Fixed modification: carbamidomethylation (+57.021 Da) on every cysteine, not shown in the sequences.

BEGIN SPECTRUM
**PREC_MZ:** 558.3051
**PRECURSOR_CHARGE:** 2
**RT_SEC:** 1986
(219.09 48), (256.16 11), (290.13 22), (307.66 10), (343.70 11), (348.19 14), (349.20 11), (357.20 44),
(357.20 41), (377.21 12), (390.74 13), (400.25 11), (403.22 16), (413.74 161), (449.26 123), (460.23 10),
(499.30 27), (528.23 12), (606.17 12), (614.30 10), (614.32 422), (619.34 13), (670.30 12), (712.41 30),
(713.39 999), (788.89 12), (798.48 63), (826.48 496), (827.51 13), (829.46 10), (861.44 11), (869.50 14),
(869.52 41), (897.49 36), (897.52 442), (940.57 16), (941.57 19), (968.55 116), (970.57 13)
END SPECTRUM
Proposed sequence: RVTAADVIAAE
Probability: 0.99
Calculated monoisotopic mass: 1114.5982 Da; Precursor error: -2.3 ppm; Bonds covered: 6 of 10; Organism: Candidatus Lokiarchaeum; Precursor neutral mass: 1114.596 Da; Order not shown by the fragments: R1-A5
Fragment annotation: 219.09 (y2), 290.13 (y3), 307.66 (b6^2), 348.19 (b7-18^2), 357.20 (b7^2), 403.22 (y4), 413.74 (b8^2), 449.26 (b9^2), 499.30 (b5), 614.32 (b6), 713.39 (b7), 798.48 (a8), 826.48 (b8), 869.52 (a9), 897.52 (b9), 968.55 (b10)

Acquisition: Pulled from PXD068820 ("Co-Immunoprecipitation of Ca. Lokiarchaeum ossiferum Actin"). The specimen is from Candidatus Lokiarchaeum ossiferum. Mild formaldehyde crosslinking, detergent lysis, anti-Lokiactin or IgG magnetic-bead IP; on-bead LysC/trypsin digestion, C18 StageTips; nanoLC (Aurora C18, 60 min gradient) on timsTOF HT in DDA-PASEF mode; FragPipe label-free quantification. Sample conditions: material: formaldehyde-crosslinked cell lysate; treatment: anti-Lokiactin antibody pull-down; extract: immunoprecipitation, on-bead digest. Digest: trypsin. The mass spectrometer was timsTOF HT.